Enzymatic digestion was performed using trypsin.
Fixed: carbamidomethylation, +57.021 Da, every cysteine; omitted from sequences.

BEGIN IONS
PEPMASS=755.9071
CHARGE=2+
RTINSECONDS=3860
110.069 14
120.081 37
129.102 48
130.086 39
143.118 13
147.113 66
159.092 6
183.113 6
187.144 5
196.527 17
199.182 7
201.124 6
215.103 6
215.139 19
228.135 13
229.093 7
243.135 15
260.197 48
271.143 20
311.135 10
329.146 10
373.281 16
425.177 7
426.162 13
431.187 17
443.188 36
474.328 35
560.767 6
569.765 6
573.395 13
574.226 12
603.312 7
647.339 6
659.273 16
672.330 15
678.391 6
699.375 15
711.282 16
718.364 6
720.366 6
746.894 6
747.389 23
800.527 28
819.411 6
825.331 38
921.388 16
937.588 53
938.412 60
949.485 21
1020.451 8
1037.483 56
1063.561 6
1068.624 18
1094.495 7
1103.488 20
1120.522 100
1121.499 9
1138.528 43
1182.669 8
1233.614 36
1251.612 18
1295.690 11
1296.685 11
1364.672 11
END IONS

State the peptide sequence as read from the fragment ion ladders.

The precursor is at m/z 755.9071, its charge is 2+, and its neutral mass is 1509.800 Da.

y ladder from the C-terminus, baseline water + proton = 19.018:
y1 147.113: +128.095 = K
y2 260.197: +113.084 = L/I
y3 373.281: +113.084 = L/I
y4 474.328: +101.047 = T
y5 573.395: +99.067 = V
y7 800.527: +227.132 = a gap that fits A + R, or L/I + N, or Q + V (order open)
y8 937.588: +137.061 = H
y9 1068.624: +131.036 = M
y10 1182.669: +114.045 = N
The whole peptide (MH+) lies 328.14 above the last y ion, matching an unassigned stretch

b series, N-terminal residue first, counted from a proton (1.007):
b2 215.103: +214.096 = a gap that fits D + V (order open)
b3 329.146: +114.043 = N
b4 443.188: +114.042 = N
b5 574.226: +131.038 = M
b6 711.282: +137.056 = H
b7 825.331: +114.049 = N
b8 938.412: +113.081 = L/I
b9 1037.483: +99.071 = V
b10 1138.528: +101.045 = T
b11 1251.612: +113.084 = L/I
From the last b ion to the whole peptide (MH+, less water): 241.18 = a gap that fits K + L/I (order open)

Putting the steps together: <gap 214.096>NNMHNLVTLLK. This is not a full sequence. L = Leu or Ile.

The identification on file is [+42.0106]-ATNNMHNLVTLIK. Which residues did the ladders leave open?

214.096: [+42.0106]-AT, 214.095 by calculation
Its calculated mass is 1509.797 Da, and the precursor gives 1509.800.

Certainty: almost certain, 99%
Peak annotations:
- b10-H2O, 1120.522
- y1, 147.113
- b8, 938.412
- b9, 1037.483
- y8, 937.588
- y1-H2O, 129.102
- y2, 260.197
- b10, 1138.528
- y1-NH3, 130.086
- b7, 825.331
- b11-H2O, 1233.614
- b4, 443.188
- y4, 474.328
- y7, 800.527
- parent-NH3^2+, 747.389
- TL internal, 215.139
- b11, 1251.612
- y9, 1068.624
- b6, 711.282
- y3, 373.281
- b8-NH3, 921.388
- y12^2+, 699.375
- imm H, 110.069
- y5, 573.395
- b4-NH3, 426.162
- NL internal, 228.135
- b5, 574.226
- y11, 1296.685
- b3, 329.146
- b3-H2O, 311.135
- b10-NH3, 1121.499
- b9-NH3, 1020.451
- y10, 1182.669
- b4-H2O, 425.177
- NN internal, 229.093
- b10-H2O^2+, 560.767
- parent-H2O^2+, 746.894
- VT-H2O internal, 183.113
- b2, 215.103
- b10^2+, 569.765
- VT internal, 201.124
- TL-CO internal, 187.144